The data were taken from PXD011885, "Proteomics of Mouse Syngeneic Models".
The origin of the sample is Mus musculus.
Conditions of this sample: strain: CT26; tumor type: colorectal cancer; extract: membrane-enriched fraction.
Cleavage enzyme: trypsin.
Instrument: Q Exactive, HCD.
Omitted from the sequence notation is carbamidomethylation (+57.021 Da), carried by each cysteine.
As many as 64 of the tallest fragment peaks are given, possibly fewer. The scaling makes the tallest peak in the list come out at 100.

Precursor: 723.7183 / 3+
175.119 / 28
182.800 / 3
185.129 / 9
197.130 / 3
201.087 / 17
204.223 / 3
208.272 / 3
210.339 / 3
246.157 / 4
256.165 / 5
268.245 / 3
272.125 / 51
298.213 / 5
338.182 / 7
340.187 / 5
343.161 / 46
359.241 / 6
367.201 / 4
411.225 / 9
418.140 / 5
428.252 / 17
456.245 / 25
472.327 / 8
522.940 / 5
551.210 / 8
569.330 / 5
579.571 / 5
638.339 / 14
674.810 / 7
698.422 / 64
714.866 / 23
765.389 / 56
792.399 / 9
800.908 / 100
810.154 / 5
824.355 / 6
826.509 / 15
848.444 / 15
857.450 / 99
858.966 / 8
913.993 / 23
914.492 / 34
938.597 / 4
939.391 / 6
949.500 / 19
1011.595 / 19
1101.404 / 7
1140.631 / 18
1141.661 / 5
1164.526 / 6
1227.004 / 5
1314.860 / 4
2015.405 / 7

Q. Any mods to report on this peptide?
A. Nope.

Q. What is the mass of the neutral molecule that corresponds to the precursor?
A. That works out to 2168.133 Da: (m/z − 1.00728) × 3.

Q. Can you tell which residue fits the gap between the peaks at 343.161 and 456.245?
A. The match is leucine or isoleucine (L/I): gap 113.084, residue mass 113.084.

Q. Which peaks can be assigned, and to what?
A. y14++ 800.908; y15++ 857.450; y6 698.422; y13++ 765.389; b3 272.125; b4 343.161; y16++ isotope 914.492; y1 175.119; b5 456.245; y12++ 714.866; y16++ 913.993; y9 1011.595; y10 1140.631; int(AE) 201.087; a5 428.252; y7 826.509; y15-H2O++ 848.444; y14-NH3++ 792.399; int(AL) 185.129; y4 472.327; y3 359.241; int(ALL) 298.213; int(CQE) 418.140; b6 569.330; int(PEI) 340.187; y2 246.157

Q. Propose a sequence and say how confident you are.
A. AAEALLATCQEGQKPEILAR
Confidence: confident
Competing matches: nothing close